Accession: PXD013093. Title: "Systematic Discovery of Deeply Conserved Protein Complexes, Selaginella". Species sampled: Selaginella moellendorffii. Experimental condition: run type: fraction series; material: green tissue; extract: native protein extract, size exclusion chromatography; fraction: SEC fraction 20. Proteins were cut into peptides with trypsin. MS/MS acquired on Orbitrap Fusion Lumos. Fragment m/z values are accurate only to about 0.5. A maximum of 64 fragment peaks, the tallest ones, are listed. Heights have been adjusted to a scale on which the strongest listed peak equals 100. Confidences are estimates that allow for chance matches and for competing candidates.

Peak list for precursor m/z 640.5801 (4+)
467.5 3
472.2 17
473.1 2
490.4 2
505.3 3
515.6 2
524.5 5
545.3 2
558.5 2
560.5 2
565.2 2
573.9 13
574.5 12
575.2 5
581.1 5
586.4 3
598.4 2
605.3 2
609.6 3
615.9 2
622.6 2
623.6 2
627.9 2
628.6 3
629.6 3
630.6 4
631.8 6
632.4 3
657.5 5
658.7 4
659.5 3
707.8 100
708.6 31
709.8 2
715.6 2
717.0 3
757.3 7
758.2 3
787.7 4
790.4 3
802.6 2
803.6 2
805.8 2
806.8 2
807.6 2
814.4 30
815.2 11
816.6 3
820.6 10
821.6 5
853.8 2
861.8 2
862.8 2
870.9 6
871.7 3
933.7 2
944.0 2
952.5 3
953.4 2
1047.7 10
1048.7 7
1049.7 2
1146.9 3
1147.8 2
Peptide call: LSADQAAYINVPVEGPYKPAHYR, almost certain, 99%
Modifications: none | Precursor mass error: -0.2 ppm | Explained intensity: 56% | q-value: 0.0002 | Observed mass: 2558.291 Da
Fragment matches:
y12(2+): 707.8
y14(2+): 814.4
y12(3+): 472.2
b11(2+): 573.9
b10: 1047.7
b8: 820.6
y13(2+): 757.3
b10 iso1: 1048.7
y15(2+): 870.9
b8 iso1: 821.6
b7: 657.5
b11: 1146.9
b6: 586.4
b9: 933.7
b11 iso1: 1147.8